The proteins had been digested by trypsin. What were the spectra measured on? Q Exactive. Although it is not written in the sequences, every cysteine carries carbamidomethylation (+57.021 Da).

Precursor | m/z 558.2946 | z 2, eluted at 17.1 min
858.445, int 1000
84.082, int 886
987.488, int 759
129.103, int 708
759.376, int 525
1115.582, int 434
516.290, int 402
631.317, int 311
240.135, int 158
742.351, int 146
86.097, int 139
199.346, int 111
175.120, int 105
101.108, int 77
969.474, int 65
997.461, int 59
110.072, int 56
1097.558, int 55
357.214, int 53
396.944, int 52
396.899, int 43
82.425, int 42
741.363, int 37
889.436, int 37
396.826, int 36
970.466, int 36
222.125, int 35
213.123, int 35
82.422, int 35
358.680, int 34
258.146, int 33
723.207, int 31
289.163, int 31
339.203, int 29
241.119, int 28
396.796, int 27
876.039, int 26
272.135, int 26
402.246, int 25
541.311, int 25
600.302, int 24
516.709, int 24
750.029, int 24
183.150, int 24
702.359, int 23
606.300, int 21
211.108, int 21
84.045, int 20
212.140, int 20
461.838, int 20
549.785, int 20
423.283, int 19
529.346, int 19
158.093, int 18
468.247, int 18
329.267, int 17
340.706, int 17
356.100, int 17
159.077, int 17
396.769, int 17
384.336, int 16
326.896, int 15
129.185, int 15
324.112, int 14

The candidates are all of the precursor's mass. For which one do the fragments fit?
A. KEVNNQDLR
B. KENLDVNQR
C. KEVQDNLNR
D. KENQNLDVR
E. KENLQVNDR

It is C, KEVQDNLNR. Counting the matched b and y ions gives 6 for A, 7 for B, 11 for C, 4 for D and 5 for E.

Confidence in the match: 0.99
Annotation: immonium E-H2O 84.045, immonium K-NH3 84.082, immonium L/I 86.097, a1 101.108, y1-NH3 158.093, y1 175.120, b2-H2O 240.135, b2-NH3 241.119, b2 258.146, y2-NH3 272.135, y2 289.163, b3-H2O 339.203, b3 357.214, y3 402.246, b4-NH3 468.247, y4 516.290, precursor-NH3(2+) 549.785, b5 600.302, y5 631.317, y6-H2O 741.363, y6-NH3 742.351, y6 759.376, y7 858.445, y8-H2O 969.474, y8-NH3 970.466, y8 987.488, precursor 1115.582